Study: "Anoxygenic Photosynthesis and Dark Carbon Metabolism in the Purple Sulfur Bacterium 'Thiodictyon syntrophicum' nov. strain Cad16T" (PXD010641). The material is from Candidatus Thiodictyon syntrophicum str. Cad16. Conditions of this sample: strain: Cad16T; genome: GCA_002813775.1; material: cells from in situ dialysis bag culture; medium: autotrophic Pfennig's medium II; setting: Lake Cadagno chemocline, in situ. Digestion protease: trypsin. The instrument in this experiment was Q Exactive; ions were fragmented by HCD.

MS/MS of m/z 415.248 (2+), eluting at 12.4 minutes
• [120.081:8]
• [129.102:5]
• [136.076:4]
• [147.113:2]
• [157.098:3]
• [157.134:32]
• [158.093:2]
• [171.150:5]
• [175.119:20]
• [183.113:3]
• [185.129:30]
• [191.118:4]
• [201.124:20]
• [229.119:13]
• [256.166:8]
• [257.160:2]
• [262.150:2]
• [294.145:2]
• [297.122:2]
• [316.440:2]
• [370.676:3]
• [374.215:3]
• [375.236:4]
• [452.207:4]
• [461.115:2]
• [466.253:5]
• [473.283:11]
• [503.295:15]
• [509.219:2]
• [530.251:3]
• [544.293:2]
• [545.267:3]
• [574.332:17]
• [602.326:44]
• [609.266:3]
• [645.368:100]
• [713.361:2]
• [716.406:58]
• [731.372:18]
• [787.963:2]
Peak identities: 175.119 -> y1 +R, 375.236 -> y3 +TV, 503.295 -> y4 +Q, 574.332 -> y5 +A, 645.368 -> y6 +A, 716.406 -> y7 +A, 185.129 -> b2 +IA, 256.166 -> b3 +A, 158.093 -> y1-NH3, 257.160 -> y2-NH3, 157.134 -> a2, 183.113 -> internal-TV-H2O, 201.124 -> internal-TV
Proposed peptide: IAAAQTVR [near certain]
Modified residues: none | Molecular formula: C35H64N12O11 | Theoretical neutral mass: 828.4818 Da | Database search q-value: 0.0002 | Residues whose order the peaks leave open: T6-V7